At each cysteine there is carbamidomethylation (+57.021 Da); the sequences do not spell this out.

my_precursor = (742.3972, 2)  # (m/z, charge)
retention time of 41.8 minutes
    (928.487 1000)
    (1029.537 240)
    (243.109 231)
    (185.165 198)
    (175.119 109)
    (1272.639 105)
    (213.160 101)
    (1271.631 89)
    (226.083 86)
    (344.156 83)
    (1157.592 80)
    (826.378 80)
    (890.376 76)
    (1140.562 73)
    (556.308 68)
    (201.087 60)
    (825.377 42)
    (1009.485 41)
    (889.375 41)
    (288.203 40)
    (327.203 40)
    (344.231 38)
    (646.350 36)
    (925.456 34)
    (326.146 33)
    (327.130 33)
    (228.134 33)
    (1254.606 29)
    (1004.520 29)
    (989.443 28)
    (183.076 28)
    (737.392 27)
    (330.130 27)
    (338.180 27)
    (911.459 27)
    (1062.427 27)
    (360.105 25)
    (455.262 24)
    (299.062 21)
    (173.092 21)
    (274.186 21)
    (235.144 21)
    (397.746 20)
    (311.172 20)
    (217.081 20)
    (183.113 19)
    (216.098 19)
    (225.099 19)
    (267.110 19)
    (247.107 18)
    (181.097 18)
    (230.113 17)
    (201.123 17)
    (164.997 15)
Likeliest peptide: VINQTPANTQELR
Assignment confidence: 99%
Not ruled out: n/a
Modified residues: none
Bonds covered: 7 of 12
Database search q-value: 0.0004
Measured neutral mass: 1482.780 Da
Peak identities:
175.119	y1
185.165	a2
213.160	b2
216.098	internal NT
228.134	internal IN
230.113	internal QT
243.109	internal NQ
288.203	y2
326.146	internal NQT-H2O
327.203	b3
344.156	internal NQT
455.262	b4
556.308	b5
646.350	y5
911.459	y8-NH3
928.487	y8
1029.537	y9
1140.562	y10-NH3
1157.592	y10
1254.606	y11-NH3
1271.631	y11
1272.639	y11 isotope

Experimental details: Enzymatic digestion was performed using trypsin. Instrument | Q Exactive.